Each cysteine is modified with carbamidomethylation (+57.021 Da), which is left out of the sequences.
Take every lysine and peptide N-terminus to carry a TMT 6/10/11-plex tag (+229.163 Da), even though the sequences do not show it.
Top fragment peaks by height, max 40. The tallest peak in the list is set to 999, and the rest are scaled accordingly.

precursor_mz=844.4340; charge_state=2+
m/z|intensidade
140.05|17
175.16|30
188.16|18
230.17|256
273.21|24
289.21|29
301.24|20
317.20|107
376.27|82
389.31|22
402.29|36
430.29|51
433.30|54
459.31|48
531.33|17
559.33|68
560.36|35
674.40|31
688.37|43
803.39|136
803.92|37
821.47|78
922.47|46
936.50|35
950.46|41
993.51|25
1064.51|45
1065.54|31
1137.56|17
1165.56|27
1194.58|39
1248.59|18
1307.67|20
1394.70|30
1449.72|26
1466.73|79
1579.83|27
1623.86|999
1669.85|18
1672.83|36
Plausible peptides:
#1 SIEEDFNTM[Oxidation]K - 99%
Mods: oxidation on M9
Elemental formula: C67[13C]8H120N14[15N]2O25S
Calculated monoisotopic mass: 1686.8540 Da
Precursor mass error: -0.3 ppm
Bond coverage: 9 of 9
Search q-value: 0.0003
Observed mass: 1686.853 Da
Order not shown by the fragments: none
Peak annotations: 230.17 [intact tag] | 803.39 [b5] | 317.20 [b1] | 376.27 [y1] | 821.47 [y5-CH4SO] | 559.33 [b3] | 430.29 [b2] | 459.31 [y2-CH4SO] | 922.47 [a6] | 1064.51 [b7] | 688.37 [b4] | 950.46 [b6] | 1194.58 [y8-CH4SO] | 402.29 [a2] | 560.36 [y3-CH4SO] | 936.50 [y6-CH4SO] | 674.40 [y4-CH4SO] | 1065.54 [y7-CH4SO] | 289.21 [a1] | 1165.56 [b8] | 1307.67 [y9-CH4SO] | 1248.59 [b9-CH4SO] | 1137.56 [a8] | 531.33 [a3]

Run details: Source organism: Nematostella vectensis. Experimental condition: material: decellularized mesoglea (extracellular matrix). Digestion of the proteins employed trypsin. Data were collected on Q Exactive.